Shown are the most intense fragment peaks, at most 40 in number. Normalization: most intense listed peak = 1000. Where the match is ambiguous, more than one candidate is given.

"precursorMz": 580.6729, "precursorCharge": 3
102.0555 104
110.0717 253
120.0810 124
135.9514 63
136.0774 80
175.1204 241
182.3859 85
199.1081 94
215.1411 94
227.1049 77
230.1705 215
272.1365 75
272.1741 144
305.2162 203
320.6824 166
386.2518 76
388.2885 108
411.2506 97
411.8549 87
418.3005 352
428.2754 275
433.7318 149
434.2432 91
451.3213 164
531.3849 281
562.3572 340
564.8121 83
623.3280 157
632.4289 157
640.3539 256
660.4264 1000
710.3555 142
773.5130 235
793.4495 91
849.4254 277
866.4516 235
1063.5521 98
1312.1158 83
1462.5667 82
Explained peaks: {"y1 +R": 175.1204, "y2 +P": 272.1741, "y3 +R": 428.2754, "y5 +PD": 640.3539, "y5++": 320.6824, "y7 +PE": 866.4516, "y7++": 433.7318, "b1 +[+304.2071]-I": 418.3005, "b2 +L": 531.3849, "b3 +E": 660.4264, "b4 +L": 773.5130, "y3-NH3": 411.2506, "y5-NH3": 623.3280, "y7-NH3": 849.4254, "y9-NH3": 1063.5521, "a3": 632.4289, "int TP": 199.1081, "int LT": 215.1411, "int PE": 227.1049, "int DR": 272.1365, "imm. E": 102.0555, "whole tag": 305.2162}
Peptide call: [+304.2071]-ILELTPEPDRPR (prob. 99%)
Mods: a TMTpro tag on the N-terminus | Molecular formula: C71[13C]7H131N19[15N]2O23 | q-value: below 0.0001 | Organism: Mus musculus

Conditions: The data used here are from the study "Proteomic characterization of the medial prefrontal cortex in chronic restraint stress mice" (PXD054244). The specimen is from Mus musculus. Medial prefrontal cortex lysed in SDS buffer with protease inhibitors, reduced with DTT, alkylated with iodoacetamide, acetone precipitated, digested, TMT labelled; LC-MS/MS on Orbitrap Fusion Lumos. Protease used: trypsin. The data come from Orbitrap Fusion Lumos.